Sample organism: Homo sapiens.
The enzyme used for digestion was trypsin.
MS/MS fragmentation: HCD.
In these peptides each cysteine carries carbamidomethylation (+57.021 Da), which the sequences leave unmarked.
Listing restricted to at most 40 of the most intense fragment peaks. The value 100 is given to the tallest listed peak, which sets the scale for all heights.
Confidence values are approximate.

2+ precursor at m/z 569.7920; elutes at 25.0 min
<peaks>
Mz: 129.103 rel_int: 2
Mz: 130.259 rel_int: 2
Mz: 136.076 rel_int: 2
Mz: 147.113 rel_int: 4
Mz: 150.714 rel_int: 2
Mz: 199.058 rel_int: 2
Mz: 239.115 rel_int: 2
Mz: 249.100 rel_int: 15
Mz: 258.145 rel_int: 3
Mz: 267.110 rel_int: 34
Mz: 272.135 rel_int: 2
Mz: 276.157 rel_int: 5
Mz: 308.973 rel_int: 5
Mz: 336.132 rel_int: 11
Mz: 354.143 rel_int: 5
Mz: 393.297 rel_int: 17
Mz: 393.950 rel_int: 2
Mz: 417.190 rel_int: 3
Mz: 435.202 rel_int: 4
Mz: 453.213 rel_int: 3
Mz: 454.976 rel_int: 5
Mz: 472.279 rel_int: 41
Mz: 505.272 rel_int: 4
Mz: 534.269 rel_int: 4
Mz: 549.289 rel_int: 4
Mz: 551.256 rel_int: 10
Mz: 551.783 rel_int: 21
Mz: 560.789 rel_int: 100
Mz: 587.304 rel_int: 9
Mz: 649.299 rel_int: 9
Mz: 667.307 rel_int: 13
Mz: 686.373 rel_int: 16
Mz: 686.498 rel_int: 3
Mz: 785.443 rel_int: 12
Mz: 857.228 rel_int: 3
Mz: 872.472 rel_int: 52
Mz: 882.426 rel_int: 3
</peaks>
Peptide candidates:
#1 EHSVVDPVEK (99%)
Elemental formula: C49H79N13O18
Calculated monoisotopic mass: 1137.5666 Da
Precursor mass error: +2.5 ppm
Intensity explained: 80%
Backbone bonds with an ion: 8 of 9
Precursor neutral mass: 1137.569 Da
Explained peaks:
<peaks>
Mz: 129.103 rel_int: 2 annotation: y1-H2O
Mz: 130.259 rel_int: 2 annotation: ?
Mz: 136.076 rel_int: 2 annotation: ?
Mz: 147.113 rel_int: 4 annotation: y1
Mz: 150.714 rel_int: 2 annotation: ?
Mz: 199.058 rel_int: 2 annotation: ?
Mz: 239.115 rel_int: 2 annotation: a2
Mz: 249.100 rel_int: 15 annotation: b2-H2O
Mz: 258.145 rel_int: 3 annotation: y2-H2O
Mz: 267.110 rel_int: 34 annotation: b2
Mz: 272.135 rel_int: 2 annotation: ?
Mz: 276.157 rel_int: 5 annotation: y2
Mz: 308.973 rel_int: 5 annotation: ?
Mz: 336.132 rel_int: 11 annotation: b3-H2O
Mz: 354.143 rel_int: 5 annotation: b3
Mz: 393.297 rel_int: 17 annotation: ?
Mz: 393.950 rel_int: 2 annotation: ?
Mz: 417.190 rel_int: 3 annotation: ?
Mz: 435.202 rel_int: 4 annotation: b4-H2O
Mz: 453.213 rel_int: 3 annotation: b4
Mz: 454.976 rel_int: 5 annotation: ?
Mz: 472.279 rel_int: 41 annotation: y4
Mz: 505.272 rel_int: 4 annotation: y9^2+
Mz: 534.269 rel_int: 4 annotation: b5-H2O
Mz: 549.289 rel_int: 4 annotation: ?
Mz: 551.256 rel_int: 10 annotation: ?
Mz: 551.783 rel_int: 21 annotation: ?
Mz: 560.789 rel_int: 100 annotation: precursor-H2O^2+
Mz: 587.304 rel_int: 9 annotation: y5
Mz: 649.299 rel_int: 9 annotation: b6-H2O
Mz: 667.307 rel_int: 13 annotation: b6
Mz: 686.373 rel_int: 16 annotation: y6
Mz: 686.498 rel_int: 3 annotation: ?
Mz: 785.443 rel_int: 12 annotation: y7
Mz: 857.228 rel_int: 3 annotation: ?
Mz: 872.472 rel_int: 52 annotation: y8
Mz: 882.426 rel_int: 3 annotation: ?
</peaks>